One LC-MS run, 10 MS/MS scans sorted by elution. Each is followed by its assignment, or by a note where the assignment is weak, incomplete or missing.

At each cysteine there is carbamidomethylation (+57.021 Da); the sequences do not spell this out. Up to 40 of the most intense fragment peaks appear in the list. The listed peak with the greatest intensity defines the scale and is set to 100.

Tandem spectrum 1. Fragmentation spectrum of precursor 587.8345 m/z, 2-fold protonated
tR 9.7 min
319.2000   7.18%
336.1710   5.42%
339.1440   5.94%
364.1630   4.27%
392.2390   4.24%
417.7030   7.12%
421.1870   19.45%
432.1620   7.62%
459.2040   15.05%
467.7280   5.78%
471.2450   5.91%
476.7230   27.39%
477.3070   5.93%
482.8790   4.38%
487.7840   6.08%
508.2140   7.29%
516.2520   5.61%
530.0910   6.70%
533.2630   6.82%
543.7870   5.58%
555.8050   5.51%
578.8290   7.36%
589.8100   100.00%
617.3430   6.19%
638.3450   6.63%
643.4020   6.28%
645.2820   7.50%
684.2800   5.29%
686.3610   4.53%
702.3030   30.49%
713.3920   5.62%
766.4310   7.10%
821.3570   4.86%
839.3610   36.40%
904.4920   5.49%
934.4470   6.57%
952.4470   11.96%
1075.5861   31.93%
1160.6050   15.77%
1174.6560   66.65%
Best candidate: VTAHKFTATAK
Estimated confidence: very likely, 90%
Ion assignments: 319.2000 is y3, 487.7840 is y9++, 578.8290 is p-H2O++, 638.3450 is y6, 766.4310 is y7, 1075.5861 is y10, 1174.6560 is p

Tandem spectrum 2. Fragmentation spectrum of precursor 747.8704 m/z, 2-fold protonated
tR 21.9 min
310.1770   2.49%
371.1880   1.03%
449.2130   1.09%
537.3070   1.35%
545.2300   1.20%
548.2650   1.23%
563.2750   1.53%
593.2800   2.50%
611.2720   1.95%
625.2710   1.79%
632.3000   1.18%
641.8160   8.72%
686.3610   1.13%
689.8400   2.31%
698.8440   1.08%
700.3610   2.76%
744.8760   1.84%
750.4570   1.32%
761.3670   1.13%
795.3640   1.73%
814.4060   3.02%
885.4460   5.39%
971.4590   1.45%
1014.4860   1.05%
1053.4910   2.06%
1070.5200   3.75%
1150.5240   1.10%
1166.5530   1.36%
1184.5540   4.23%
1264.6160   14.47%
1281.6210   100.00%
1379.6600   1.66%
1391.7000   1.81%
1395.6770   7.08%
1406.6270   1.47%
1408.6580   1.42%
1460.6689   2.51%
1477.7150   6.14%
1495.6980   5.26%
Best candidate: VNPNGQANYNIYK
Estimated confidence: near certain, 99%
Ion assignments: 310.1770 is y2, 537.3070 is y4, 700.3610 is y5, 795.3640 is b8, 814.4060 is y6, 885.4460 is y7, 1053.4910 is y9-NH3, 1070.5200 is y9, 1184.5540 is y10, 1264.6160 is y11-NH3, 1281.6210 is y11, 1395.6770 is y12

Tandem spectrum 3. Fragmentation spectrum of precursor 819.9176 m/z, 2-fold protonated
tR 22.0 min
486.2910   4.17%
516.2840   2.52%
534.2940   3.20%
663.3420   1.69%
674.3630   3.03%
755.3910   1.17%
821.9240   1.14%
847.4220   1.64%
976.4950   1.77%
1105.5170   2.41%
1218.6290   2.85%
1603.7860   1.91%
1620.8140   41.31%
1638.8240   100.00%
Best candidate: EYKLETTNSSPIEK
Estimated confidence: very likely, 90%
Ion assignments: 486.2910 is y4, 516.2840 is b4-H2O, 534.2940 is b4, 663.3420 is b5, 755.3910 is y13++, 847.4220 is b7-H2O, 976.4950 is y9, 1105.5170 is y10, 1218.6290 is y11, 1638.8240 is p

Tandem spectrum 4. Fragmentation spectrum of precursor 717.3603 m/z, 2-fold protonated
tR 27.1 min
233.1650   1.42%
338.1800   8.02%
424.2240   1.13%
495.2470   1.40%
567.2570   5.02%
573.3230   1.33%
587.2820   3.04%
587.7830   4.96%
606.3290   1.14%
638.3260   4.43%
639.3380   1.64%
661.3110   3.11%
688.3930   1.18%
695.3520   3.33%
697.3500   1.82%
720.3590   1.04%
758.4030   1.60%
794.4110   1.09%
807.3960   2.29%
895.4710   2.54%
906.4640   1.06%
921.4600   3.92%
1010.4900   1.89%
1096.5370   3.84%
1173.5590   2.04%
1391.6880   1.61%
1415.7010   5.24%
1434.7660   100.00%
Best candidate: LFYDTVKGGDYR
Estimated confidence: near certain, 99%
Ion assignments: 233.1650 is a2, 338.1800 is y2, 424.2240 is b3, 567.2570 is y5, 587.2820 is y10++, 695.3520 is y6, 794.4110 is y7, 895.4710 is y8, 906.4640 is b8-H2O, 1010.4900 is y9, 1096.5370 is b10, 1173.5590 is y10

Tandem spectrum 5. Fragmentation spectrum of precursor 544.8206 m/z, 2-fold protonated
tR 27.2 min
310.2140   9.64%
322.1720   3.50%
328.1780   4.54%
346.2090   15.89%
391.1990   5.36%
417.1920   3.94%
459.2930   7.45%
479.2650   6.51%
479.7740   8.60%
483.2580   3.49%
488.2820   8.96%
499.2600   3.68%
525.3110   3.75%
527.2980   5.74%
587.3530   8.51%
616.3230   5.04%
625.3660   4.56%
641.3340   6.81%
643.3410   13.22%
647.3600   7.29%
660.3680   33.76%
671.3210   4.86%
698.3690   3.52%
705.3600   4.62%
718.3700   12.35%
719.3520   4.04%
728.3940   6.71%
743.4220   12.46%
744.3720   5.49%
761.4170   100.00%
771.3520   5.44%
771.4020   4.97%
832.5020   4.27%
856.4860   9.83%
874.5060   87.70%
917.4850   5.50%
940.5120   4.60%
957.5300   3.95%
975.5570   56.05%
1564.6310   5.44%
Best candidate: ITLTNSLQAK
Estimated confidence: near certain, 99%
Ion assignments: 310.2140 is b3-H2O, 322.1720 is y6-NH3++, 346.2090 is y3, 459.2930 is y4, 479.2650 is y9-H2O++, 488.2820 is y9++, 525.3110 is b5-H2O, 643.3410 is y6-NH3, 660.3680 is y6, 743.4220 is b7, 761.4170 is y7, 856.4860 is y8-H2O, 874.5060 is y8, 957.5300 is y9-H2O, 975.5570 is y9

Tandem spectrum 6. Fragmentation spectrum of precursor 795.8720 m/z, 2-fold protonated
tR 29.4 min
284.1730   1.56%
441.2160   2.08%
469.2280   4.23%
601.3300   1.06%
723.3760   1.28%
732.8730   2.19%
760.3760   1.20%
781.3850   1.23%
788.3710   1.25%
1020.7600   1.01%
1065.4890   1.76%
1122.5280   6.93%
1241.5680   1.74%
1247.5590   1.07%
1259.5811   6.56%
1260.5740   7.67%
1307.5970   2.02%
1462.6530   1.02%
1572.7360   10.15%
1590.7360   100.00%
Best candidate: SPFHGFSAEFAEHK
Estimated confidence: very likely, 90%
Ion assignments: 284.1730 is y2, 469.2280 is b4, 760.3760 is y6, 1065.4890 is y9, 1122.5280 is y10, 1241.5680 is y11-H2O, 1259.5811 is y11, 1260.5740 is y11 iso1, 1307.5970 is b12, 1590.7360 is p

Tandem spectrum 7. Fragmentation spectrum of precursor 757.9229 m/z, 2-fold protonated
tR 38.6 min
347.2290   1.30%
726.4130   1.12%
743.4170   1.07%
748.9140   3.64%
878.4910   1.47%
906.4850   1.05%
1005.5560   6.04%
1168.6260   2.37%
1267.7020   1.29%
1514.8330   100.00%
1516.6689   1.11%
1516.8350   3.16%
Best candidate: RAPFALSYVYVTK
Estimated confidence: very likely, 90%
Ion assignments: 347.2290 is y3, 743.4170 is b7, 748.9140 is p-H2O++, 878.4910 is a8, 906.4850 is b8, 1005.5560 is b9, 1168.6260 is b10, 1267.7020 is b11, 1514.8330 is p

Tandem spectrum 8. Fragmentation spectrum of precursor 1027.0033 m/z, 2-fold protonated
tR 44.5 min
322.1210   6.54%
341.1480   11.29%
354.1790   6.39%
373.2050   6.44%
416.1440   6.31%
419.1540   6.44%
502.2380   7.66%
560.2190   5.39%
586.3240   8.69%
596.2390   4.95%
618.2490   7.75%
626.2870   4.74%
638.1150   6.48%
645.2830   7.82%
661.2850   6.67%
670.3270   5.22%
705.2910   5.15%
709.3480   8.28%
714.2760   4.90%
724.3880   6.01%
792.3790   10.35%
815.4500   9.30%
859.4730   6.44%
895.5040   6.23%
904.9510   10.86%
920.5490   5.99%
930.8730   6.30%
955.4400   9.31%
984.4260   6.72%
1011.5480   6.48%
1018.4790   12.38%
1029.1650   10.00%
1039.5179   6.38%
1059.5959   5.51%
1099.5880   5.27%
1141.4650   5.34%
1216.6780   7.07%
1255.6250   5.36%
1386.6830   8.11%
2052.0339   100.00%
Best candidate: NGTVTDFDGSFVLNNVEPK
Estimated confidence: toss-up, 60%
Other possibilities: anything else, toss-up, 40%
Ion assignments: 354.1790 is b4-H2O, 373.2050 is y3, 586.3240 is y5, 895.5040 is y8-NH3, 1018.4790 is p-NH3++, 1059.5959 is y9, 1141.4650 is b11

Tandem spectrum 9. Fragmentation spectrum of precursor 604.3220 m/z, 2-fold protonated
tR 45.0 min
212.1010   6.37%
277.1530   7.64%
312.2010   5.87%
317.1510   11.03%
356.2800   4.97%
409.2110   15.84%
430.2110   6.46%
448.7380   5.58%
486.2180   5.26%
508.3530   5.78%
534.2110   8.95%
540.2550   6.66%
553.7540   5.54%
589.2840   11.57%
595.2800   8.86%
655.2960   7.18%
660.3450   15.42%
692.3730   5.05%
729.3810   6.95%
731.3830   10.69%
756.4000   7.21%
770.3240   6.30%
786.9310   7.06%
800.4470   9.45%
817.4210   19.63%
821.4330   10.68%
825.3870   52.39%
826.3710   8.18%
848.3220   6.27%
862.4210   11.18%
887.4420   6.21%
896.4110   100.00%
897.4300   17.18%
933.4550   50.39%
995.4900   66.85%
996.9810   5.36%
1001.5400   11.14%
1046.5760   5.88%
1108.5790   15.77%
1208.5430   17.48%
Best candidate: VIVAGLDMDFK
Estimated confidence: near certain, 99%
Ion assignments: 277.1530 is y2-NH3, 409.2110 is y3, 540.2550 is y4, 825.3870 is y7, 995.4900 is y9, 1108.5790 is y10

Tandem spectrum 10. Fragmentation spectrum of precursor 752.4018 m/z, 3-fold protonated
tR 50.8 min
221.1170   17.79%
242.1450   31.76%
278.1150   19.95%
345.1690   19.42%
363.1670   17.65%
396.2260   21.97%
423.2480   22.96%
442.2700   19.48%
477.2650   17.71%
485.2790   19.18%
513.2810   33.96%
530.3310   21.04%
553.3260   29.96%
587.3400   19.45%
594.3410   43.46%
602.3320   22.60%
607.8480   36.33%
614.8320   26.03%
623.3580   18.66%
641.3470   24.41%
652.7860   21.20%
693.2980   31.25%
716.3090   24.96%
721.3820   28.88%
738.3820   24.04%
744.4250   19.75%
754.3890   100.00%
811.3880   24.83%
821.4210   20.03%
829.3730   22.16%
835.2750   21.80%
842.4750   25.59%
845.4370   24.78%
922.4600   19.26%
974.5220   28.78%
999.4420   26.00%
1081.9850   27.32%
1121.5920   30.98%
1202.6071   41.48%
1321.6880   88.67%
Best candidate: NVSIAQPDPIVFTEDIQQIK
Estimated confidence: very likely, 90%
Ion assignments: 396.2260 is b4-H2O, 485.2790 is b5, 602.3320 is y10-NH3++, 744.4250 is y6, 922.4600 is b9, 974.5220 is y8, 1121.5920 is y9

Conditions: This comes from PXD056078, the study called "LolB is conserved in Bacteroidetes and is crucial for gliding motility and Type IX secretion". Origin (species): Flavobacterium johnsoniae. Outer membrane fractions of Flavobacterium johnsoniae wild type and lolA1 or lolB1 deletion strains grown in rich CYE medium were compared by label-free proteomics. The aim was to see which outer membrane proteins and lipoproteins, especially gliding and Type IX secretion components, depend on LolA1 and LolB1. Protease used: trypsin. MS used: timsTOF Pro.